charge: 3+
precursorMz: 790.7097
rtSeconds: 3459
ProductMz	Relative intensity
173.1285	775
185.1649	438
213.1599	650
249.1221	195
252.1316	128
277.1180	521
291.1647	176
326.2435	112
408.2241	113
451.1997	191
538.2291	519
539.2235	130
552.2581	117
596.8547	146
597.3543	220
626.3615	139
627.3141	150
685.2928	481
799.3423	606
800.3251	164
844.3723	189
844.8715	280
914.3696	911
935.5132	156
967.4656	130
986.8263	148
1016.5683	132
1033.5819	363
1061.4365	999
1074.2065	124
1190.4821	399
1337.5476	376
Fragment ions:
m/z 1061.4365: y9
m/z 914.3696: y8
m/z 213.1599: b2
m/z 799.3423: y7
m/z 277.1180: internal FE
m/z 538.2291: y5
m/z 685.2928: y6
m/z 185.1649: a2
m/z 1190.4821: y10
m/z 1337.5476: y11
m/z 1033.5819: b10
m/z 844.8715: y15^2 isotope
m/z 249.1221: internal FE-CO
m/z 451.1997: y4
m/z 844.3723: y15^2
m/z 291.1647: y3
m/z 627.3141: internal PPGVFE
m/z 626.3615: b5
m/z 1016.5683: b10-NH3
m/z 326.2435: b3
Plausible peptides: {"LVIWNGPPGVFEFDNFSC[Carbamidomethyl]GSK": "99%"}
Modifications: carbamidomethylation on C18
Mass error: -3.3 ppm
Bonds covered: 13 of 20
Precursor neutral mass: 2369.107 Da
Stretches of unproven order: L1-V2, W4-N5, P7-V10, G19-K21

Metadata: Protease: trypsin. Source instrument: Q Exactive Plus.